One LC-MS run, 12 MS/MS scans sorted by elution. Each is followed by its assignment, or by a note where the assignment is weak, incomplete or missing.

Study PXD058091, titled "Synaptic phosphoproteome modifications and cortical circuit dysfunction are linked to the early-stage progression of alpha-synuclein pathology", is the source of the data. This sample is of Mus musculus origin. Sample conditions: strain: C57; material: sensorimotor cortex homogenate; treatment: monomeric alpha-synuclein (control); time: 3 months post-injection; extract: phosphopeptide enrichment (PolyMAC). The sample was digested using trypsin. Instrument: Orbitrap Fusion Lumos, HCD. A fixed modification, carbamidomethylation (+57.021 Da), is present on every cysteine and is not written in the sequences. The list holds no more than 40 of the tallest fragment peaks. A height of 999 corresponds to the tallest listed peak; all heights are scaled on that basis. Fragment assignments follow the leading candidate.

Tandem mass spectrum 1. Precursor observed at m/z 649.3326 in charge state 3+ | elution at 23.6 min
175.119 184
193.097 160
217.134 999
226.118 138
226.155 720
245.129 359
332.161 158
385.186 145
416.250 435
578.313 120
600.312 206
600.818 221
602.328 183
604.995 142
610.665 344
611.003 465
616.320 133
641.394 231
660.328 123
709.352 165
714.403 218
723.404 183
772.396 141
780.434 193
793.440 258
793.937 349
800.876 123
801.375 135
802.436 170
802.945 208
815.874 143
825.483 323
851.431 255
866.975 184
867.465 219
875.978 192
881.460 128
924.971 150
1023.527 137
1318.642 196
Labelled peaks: {"217.134": "a2", "226.155": "int. PK", "416.250": "y4", "245.129": "b2", "825.483": "y8", "851.431": "y16++", "641.394": "y6", "1318.642": "y12", "875.978": "y17-H3PO4++", "723.404": "y14-H3PO4++", "332.161": "b3", "924.971": "y17++", "385.186": "b4-H2O", "772.396": "y14++", "226.118": "int. PQ", "1023.527": "b10-H3PO4"}
Proposed sequence: PFSAPKPQTS[Phospho]PSPKPATK (70%); PFSAPKPQT[Phospho]SPSPKPATK (15%)
Positional isomers that this scan does not fully resolve.

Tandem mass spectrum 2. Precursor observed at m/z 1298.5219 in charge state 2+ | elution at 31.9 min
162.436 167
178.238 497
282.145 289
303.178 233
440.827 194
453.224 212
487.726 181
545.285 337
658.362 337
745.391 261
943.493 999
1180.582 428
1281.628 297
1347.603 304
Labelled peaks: {"943.493": "y9", "545.285": "y5", "658.362": "y6", "1347.603": "y13-H2O", "282.145": "int. SPP", "745.391": "y7", "303.178": "y3"}
Proposed sequence: AAPTT[Phospho]S[Phospho]SSSSPPSPAS[Phospho]PTSLNQGAR (10%); AAPT[Phospho]TS[Phospho]SSSSPPSPAS[Phospho]PTSLNQGAR (10%); AAPT[Phospho]T[Phospho]SSSSSPPSPAS[Phospho]PTSLNQGAR (5%)
Positional isomers that this scan does not fully resolve.

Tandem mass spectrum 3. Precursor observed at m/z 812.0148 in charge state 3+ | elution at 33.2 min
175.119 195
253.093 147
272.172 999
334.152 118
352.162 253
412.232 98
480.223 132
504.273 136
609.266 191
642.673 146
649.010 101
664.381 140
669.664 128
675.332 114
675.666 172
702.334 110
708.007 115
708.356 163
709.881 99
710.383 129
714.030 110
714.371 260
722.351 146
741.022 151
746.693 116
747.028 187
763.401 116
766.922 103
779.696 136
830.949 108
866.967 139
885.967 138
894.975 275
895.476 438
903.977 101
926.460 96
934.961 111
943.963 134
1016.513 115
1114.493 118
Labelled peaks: {"272.172": "y2", "352.162": "b3", "175.119": "y1", "609.266": "b6", "722.351": "b7", "480.223": "b5", "334.152": "b3-H2O", "412.232": "y4-H3PO4"}
Proposed sequence: VDHGAEIITQS[Phospho]PSRS[Phospho]SVAS[Phospho]PR (15%); VDHGAEIITQS[Phospho]PSRSS[Phospho]VAS[Phospho]PR (15%); VDHGAEIITQS[Phospho]PS[Phospho]RSSVAS[Phospho]PR (10%); VDHGAEIIT[Phospho]QS[Phospho]PSRSSVAS[Phospho]PR (5%)
Positional isomers that this scan does not fully resolve.

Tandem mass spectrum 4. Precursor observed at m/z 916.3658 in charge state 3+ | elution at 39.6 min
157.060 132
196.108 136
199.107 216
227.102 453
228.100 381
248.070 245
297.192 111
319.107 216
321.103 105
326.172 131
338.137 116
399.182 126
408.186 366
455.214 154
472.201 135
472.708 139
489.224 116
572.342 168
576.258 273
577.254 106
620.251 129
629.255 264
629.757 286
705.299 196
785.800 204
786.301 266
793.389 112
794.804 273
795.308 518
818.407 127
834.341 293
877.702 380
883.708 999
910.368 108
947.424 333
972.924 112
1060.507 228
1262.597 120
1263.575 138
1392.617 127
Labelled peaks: {"795.308": "b13-H3PO4++ isotope", "408.186": "b6++", "947.424": "y8", "834.341": "y7", "629.757": "b10-H3PO4++ isotope", "576.258": "y5", "794.804": "b13-H3PO4++", "629.255": "b10-H3PO4++", "1060.507": "y9", "705.299": "y6", "472.708": "b7++", "472.201": "y4-NH3", "399.182": "b6-H2O++", "489.224": "y4"}
Proposed sequence: EREREDES[Phospho]EDESDILEESPCGR picked at isotope +1 (75%); EREREDESEDES[Phospho]DILEESPCGR picked at isotope +1 (15%)
Positional isomers that this scan does not fully resolve.

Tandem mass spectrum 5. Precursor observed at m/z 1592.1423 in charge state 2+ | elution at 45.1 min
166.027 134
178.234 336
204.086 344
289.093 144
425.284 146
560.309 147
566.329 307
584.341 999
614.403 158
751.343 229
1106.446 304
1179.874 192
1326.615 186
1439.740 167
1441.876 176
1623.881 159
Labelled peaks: {"584.341": "y5", "566.329": "y5-H2O", "1106.446": "b11", "751.343": "y6"}
Proposed sequence: GGSLGCQTETDPDTQS[Phospho]PPYMGATS[Phospho]PPKDK picked at isotope +1 (35%); GGSLGCQTETDPDTQSPPY[Phospho]MGATS[Phospho]PPKDK picked at isotope +1 (5%); GGSLGCQTETDPDT[Phospho]QSPPYMGATS[Phospho]PPKDK picked at isotope +1 (5%)
Positional isomers that this scan does not fully resolve.

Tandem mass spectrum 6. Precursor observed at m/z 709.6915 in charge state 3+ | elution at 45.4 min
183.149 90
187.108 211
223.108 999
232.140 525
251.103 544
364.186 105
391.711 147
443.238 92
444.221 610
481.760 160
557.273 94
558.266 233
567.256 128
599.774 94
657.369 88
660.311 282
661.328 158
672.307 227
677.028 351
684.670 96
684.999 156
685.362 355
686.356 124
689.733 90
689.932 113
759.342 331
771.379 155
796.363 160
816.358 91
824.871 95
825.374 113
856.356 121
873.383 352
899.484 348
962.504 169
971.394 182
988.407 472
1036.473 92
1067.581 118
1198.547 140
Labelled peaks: {"685.362": "b6", "677.028": "p-H3PO4+++", "899.484": "y8", "962.504": "b9-H3PO4", "481.760": "b9-H3PO4++", "391.711": "b7++", "1067.581": "y10", "657.369": "a6"}
Proposed sequence: KREEAAPPT[Phospho]PAPDDLAQLK (15%); LGNTSPVPRASTRSFGS[Phospho]VGR picked at isotope +1 (10%); LGNTS[Phospho]PVPRASTRSFGSVGR picked at isotope +1 (10%); LGNTSPVPRASTRS[Phospho]FGSVGR picked at isotope +1 (10%)

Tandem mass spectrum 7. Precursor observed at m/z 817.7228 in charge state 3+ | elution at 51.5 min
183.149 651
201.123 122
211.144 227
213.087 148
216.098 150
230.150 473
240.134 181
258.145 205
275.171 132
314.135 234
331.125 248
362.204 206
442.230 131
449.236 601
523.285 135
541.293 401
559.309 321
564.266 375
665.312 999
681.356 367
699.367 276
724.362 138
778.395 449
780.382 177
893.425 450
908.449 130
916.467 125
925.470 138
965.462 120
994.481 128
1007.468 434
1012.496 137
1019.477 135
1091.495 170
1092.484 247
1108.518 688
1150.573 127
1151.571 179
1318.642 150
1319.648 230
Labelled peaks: {"665.312": "y6", "1108.518": "y10", "183.149": "int. LP-CO", "449.236": "y4", "893.425": "y8", "778.395": "y7", "1007.468": "y9", "564.266": "y5", "331.125": "int. TND", "1319.648": "y12 isotope", "211.144": "int. LP", "362.204": "y3", "258.145": "y2-NH3", "1091.495": "y10-NH3", "1318.642": "y12", "216.098": "int. TN", "1012.496": "y18-H3PO4++", "275.171": "y2"}
Proposed sequence: TDIHS[Phospho]EKELPITNDITDSSQK (65%); T[Phospho]DIHSEKELPITNDITDSSQK (25%)
Positional isomers that this scan does not fully resolve.

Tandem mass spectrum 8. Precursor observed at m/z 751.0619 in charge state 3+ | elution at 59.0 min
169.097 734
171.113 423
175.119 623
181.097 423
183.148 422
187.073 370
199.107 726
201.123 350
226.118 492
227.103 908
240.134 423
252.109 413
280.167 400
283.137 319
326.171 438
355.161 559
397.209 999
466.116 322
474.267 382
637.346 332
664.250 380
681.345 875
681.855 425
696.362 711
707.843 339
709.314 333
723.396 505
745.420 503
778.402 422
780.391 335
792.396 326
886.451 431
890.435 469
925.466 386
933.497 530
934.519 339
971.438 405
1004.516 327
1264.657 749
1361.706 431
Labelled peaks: {"397.209": "b4", "227.103": "b2", "681.345": "y13++", "1264.657": "y12", "169.097": "int. AP", "199.107": "a2", "696.362": "b7", "175.119": "y1", "933.497": "y9", "745.420": "y7", "326.171": "b3", "1361.706": "y13", "171.113": "int. VA", "778.402": "y15++", "1004.516": "y20-NH3++"}
Proposed sequence: PEVAVEAPPPPYASTTSSPVVR (90%)

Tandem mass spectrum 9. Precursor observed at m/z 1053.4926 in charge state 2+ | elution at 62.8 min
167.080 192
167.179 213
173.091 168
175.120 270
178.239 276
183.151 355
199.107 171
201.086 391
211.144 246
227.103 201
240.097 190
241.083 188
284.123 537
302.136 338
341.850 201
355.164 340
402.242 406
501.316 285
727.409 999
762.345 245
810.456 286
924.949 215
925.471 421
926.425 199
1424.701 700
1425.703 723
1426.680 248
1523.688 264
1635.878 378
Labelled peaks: {"727.409": "y6", "1425.703": "y13-H3PO4 isotope", "1424.701": "y13-H3PO4", "284.123": "b3-H2O", "925.471": "y8-H3PO4", "402.242": "y3", "201.086": "b2", "183.151": "int. PL-CO", "355.164": "b4-H2O", "302.136": "b3", "810.456": "y7-H3PO4", "501.316": "y4", "175.120": "y1", "211.144": "int. PL", "227.103": "int. PE", "199.107": "int. PT", "173.091": "a2"}
Proposed sequence: AETAPLPTSVDDT[Phospho]PEVLNR picked at isotope +1 (95%)

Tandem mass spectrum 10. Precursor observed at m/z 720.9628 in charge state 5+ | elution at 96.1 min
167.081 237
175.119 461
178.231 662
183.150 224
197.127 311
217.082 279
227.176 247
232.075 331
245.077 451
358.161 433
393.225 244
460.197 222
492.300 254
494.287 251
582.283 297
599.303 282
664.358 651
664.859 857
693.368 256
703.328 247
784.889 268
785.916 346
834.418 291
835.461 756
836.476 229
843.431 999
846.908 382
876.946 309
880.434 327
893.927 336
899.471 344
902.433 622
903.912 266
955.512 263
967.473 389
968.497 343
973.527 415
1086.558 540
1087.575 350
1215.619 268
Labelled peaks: {"843.431": "y14++", "664.859": "y11++", "835.461": "y7", "175.119": "y1", "358.161": "int. IDE", "967.473": "b9", "785.916": "y13++", "232.075": "b2", "834.418": "y14-H2O++", "599.303": "y10-H2O++", "1215.619": "y10", "955.512": "y8-NH3", "492.300": "y4", "393.225": "y3"}
Proposed sequence: ACVIHGTDLKDFTSEQIDEILQN[Deamidated]HTEIVFAR (45%); ACVIHGTDLKDFTSEQIDEILQ[Deamidated]NHTEIVFAR (40%)
Positional isomers that this scan does not fully resolve.

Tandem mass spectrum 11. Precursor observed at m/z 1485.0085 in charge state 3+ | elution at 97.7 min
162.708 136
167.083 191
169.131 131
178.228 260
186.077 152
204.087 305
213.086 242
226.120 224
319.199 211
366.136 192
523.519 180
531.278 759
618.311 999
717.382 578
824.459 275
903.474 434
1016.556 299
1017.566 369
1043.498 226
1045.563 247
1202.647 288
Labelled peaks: {"618.311": "y6", "531.278": "y5", "717.382": "y7", "903.474": "y9", "1017.566": "y10 isotope", "1016.556": "y10", "1202.647": "y12", "213.086": "b2-NH3", "226.120": "int. PQ", "319.199": "y3"}
Proposed sequence: TQEPAEPQKDELLGFTDQSFS[Phospho]PEDAES[Phospho]LSVLSVVSPDTAK picked at isotope +1 (15%); TQEPAEPQKDELLGFTDQS[Phospho]FS[Phospho]PEDAESLSVLSVVSPDTAK picked at isotope +1 (15%); TQEPAEPQKDELLGFT[Phospho]DQSFS[Phospho]PEDAESLSVLSVVSPDTAK picked at isotope +1 (10%); T[Phospho]QEPAEPQKDELLGFTDQSFS[Phospho]PEDAESLSVLSVVSPDTAK picked at isotope +1 (5%)
Positional isomers that this scan does not fully resolve.

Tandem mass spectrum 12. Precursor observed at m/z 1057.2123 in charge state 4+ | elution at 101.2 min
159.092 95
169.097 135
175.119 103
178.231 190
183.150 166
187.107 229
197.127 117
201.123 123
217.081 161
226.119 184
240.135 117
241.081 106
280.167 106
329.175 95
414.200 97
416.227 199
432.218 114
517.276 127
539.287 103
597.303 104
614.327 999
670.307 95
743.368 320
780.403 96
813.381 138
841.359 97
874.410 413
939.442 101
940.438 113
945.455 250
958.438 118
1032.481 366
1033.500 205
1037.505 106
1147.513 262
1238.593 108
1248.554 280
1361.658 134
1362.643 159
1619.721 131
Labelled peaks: {"614.327": "y6", "874.410": "y8", "1032.481": "y10", "743.368": "y7", "1248.554": "y12", "1147.513": "y11", "945.455": "y9", "187.107": "a2", "416.227": "y4", "226.119": "int. GPA", "217.081": "int. TD", "169.097": "int. PA", "517.276": "y5", "940.438": "b10-H3PO4 isotope", "597.303": "y6-NH3", "175.119": "y1", "939.442": "b10-H3PO4", "414.200": "b5", "159.092": "imm W"}
Proposed sequence: DVAGAS[Phospho]WGNVSGEEEEEEDGPAVLVEQLTDSAMEPTGPSR picked at isotope +1 (50%); DVAGASWGNVS[Phospho]GEEEEEEDGPAVLVEQLTDSAMEPTGPSR picked at isotope +1 (30%); DVAGAS[Phospho]WGNVSGEEEEEEDGPAVLVEQ[Deamidated]LTDSAMEPTGPSR (10%)